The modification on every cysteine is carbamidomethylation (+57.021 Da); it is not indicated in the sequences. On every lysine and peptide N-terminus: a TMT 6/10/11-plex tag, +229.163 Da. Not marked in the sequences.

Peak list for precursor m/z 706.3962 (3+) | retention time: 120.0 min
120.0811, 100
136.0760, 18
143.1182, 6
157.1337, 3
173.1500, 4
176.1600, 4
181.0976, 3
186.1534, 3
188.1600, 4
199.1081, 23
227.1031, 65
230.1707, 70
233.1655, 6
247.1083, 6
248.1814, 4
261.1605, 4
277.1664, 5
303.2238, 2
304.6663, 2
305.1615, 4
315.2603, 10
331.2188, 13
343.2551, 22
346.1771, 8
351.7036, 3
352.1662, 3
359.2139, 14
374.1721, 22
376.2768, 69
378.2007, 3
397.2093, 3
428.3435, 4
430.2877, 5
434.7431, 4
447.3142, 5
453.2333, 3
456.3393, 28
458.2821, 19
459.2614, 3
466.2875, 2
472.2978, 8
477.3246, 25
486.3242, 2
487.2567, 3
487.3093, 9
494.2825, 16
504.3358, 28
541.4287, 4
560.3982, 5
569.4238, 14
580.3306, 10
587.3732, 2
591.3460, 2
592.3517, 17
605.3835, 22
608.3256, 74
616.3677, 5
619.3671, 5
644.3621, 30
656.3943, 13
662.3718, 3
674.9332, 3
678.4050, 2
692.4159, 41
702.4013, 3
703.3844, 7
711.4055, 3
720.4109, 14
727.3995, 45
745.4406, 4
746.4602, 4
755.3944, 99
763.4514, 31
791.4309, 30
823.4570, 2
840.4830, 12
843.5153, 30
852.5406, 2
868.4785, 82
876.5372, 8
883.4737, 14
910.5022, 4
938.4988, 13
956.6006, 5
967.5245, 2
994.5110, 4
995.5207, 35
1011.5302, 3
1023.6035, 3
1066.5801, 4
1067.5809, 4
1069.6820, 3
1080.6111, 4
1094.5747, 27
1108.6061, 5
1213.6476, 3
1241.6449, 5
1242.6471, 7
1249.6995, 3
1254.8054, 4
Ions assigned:
ion	m/z
y1 +K	376.2768
y2 +Q	504.3358
y3 +T	605.3835
y4 +S	692.4159
y5 +A	763.4514
y6 +L	876.5372
y7 +F	1023.6035
y9 +PE	1249.6995
b1 +T	331.2188
b2 +Y	494.2825
b3 +N	608.3256
b4 +F	755.3944
b5 +L	868.4785
b7 +PE	1094.5747
b8 +F	1241.6449
y2-H2O	486.3242
y2-NH3	487.3093
y3-H2O	587.3732
y5-H2O	745.4406
a1	303.2238
a2	466.2875
a3	580.3306
a4	727.3995
a5	840.4830
a7	1066.5801
a8	1213.6476
internal-PE-CO	199.1081
internal-PE	227.1031
internal-FL-CO	233.1655
internal-FL	261.1605
internal-PEF	374.1721
internal-FLPE	487.2567
imm(F)	120.0811
imm(Y)	136.0760
cleaved tag	230.1707
a7 M+1	1067.5809
b8 M+1	1242.6471
Best hit: TYNFLPEFLASTQK
Confidence: 0.99
Molecular formula: C94[13C]8H155N19[15N]2O27
Calculated mass: 2116.1610 Da
Explained intensity: 65%
Cleavages seen: 12 of 13
Protein match: Leukocyte elastase inhibitor B (Serpinb1b, Q8VHP7)
Organism: Mus musculus
Neutral mass: 2116.167 Da
Another precursor seems to contribute: EVWFFGLQYQDTK, 3+, precursor 707.05. Ions: b2 458.2821, y2 477.3246, y3 592.3517, b3 644.3621, y4 720.4109, b4 791.4309, y5 883.4737, b5 938.4988, b6 995.5207, y6 1011.5302, b7 1108.6061

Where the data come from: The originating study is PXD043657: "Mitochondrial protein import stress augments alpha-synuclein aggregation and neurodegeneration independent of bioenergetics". The analysed material came from Mus musculus. Sample conditions: material: spinal cord, Triton X-100 insoluble fraction; extract: 0.5% Triton X-100 insoluble fraction. enzyme=trypsin. The data come from Orbitrap Fusion Lumos.